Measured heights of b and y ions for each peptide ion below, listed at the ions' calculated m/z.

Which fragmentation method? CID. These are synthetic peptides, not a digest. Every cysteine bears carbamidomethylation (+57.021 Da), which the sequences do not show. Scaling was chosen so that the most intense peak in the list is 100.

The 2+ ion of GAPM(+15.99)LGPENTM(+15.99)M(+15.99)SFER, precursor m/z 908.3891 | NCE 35
```
* 304.162 1 y2
* 373.154 1 b4
* 451.230 1 y3
* 486.238 3 b5
* 524.215 1 y8^2
* 538.262 1 y4
* 543.260 3 b6
* 588.737 1 y9^2
* 637.263 1 y10^2
* 640.312 1 b7
* 665.774 1 y11^2
* 685.297 1 y5
* 769.355 1 b8
* 795.833 1 y13^2
* 832.333 2 y6
* 844.360 100 y14^2
* 879.878 1 y15^2
* 883.398 1 b9
* 933.380 2 y7
* 984.445 1 b10
* 1047.423 3 y8
* 1131.481 1 b11
* 1176.466 1 y9
* 1273.519 12 y10
* 1278.516 1 b12
* 1330.540 13 y11
* 1365.548 1 b13
* 1443.624 4 y12
* 1512.617 1 b14
* 1590.660 1 y13
* 1641.659 1 b15
* 1687.712 1 y14
```

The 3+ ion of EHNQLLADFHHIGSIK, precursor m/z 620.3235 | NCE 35
```
* 191.079 1 b3^2
* 255.109 1 b4^2
* 259.171 1 y5^2
* 260.197 1 y2
* 267.109 4 b2
* 327.700 2 y6^2
* 347.229 2 y3
* 368.193 1 b6^2
* 381.152 2 b3
* 396.230 10 y7^2
* 403.711 1 b7^2
* 404.250 6 y4
* 469.764 52 y8^2
* 509.210 1 b4
* 517.334 8 y5
* 527.277 17 y9^2
* 562.796 34 y10^2
* 603.289 12 b10^2
* 619.338 4 y11^2
* 622.294 1 b5
* 654.393 23 y6
* 671.818 2 b11^2
* 675.880 33 y12^2
* 728.360 4 b12^2
* 735.378 2 b6
* 739.909 17 y13^2
* 756.871 2 b13^2
* 791.452 11 y7
* 796.931 100 y14^2
* 800.387 3 b14^2
* 806.416 1 b7
* 856.929 6 b15^2
* 865.460 1 y15^2
* 921.442 7 b8
* 938.521 2 y8
* 1053.548 3 y9
* 1068.511 1 b9
* 1124.585 2 y10
* 1205.570 1 b10
* 1237.669 1 y11
* 1350.753 1 y12
```

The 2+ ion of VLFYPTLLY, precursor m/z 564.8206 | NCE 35
```
* 182.081 32 y1
* 213.160 4 b2
* 295.165 20 y2
* 360.228 10 b3
* 408.249 5 y3
* 509.297 11 y4
* 523.292 63 b4
* 606.350 93 y5
* 620.344 3 b5
* 721.392 5 b6
* 769.413 8 y6
* 834.476 41 b7
* 916.482 6 y7
* 947.560 100 b8
* 1029.566 1 y8
```

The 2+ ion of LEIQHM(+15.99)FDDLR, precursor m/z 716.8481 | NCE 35
```
* 243.134 12 b2
* 288.203 69 y2
* 311.171 2 b5^2
* 333.166 1 y5^2
* 356.218 4 b3
* 403.230 10 y3
* 458.223 4 b7^2
* 475.213 13 y7^2
* 484.277 7 b4
* 515.737 1 b8^2
* 518.257 6 y4
* 573.250 10 b9^2
* 595.785 48 y9^2
* 621.336 11 b5
* 629.792 2 b10^2
* 660.306 100 y10^2
* 665.325 23 y5
* 768.371 7 b6
* 812.361 25 y6
* 915.439 8 b7
* 949.420 40 y7
* 1030.466 17 b8
* 1077.478 15 y8
* 1145.493 69 b9
* 1190.562 6 y9
* 1258.577 6 b10
```

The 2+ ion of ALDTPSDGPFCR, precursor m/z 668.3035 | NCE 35
```
* 300.155 7 b3
* 335.150 4 y2
* 401.203 34 b4
* 419.679 1 y7^2
* 468.206 21 y8^2
* 482.218 1 y3
* 498.256 2 b5
* 518.729 20 y9^2
* 576.243 8 y10^2
* 579.271 8 y4
* 585.288 3 b6
* 632.785 2 y11^2
* 636.292 25 y5
* 700.315 14 b7
* 751.319 6 y6
* 757.336 4 b8
* 838.351 6 y7
* 854.389 1 b9
* 935.404 100 y8
* 1001.457 2 b10
* 1036.452 10 y9
* 1151.479 14 y10
* 1161.488 3 b11
```

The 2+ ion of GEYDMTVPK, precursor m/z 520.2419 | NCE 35
```
* 147.113 1 y1
* 187.071 33 b2
* 244.166 83 y2
* 288.165 6 y5^2
* 343.234 31 y3
* 350.135 13 b3
* 427.210 43 y7^2
* 444.282 20 y4
* 465.162 8 b4
* 575.322 13 y5
* 596.202 13 b5
* 690.349 40 y6
* 697.250 18 b6
* 796.318 88 b7
* 853.412 100 y7
* 893.371 14 b8
* 982.455 2 y8
```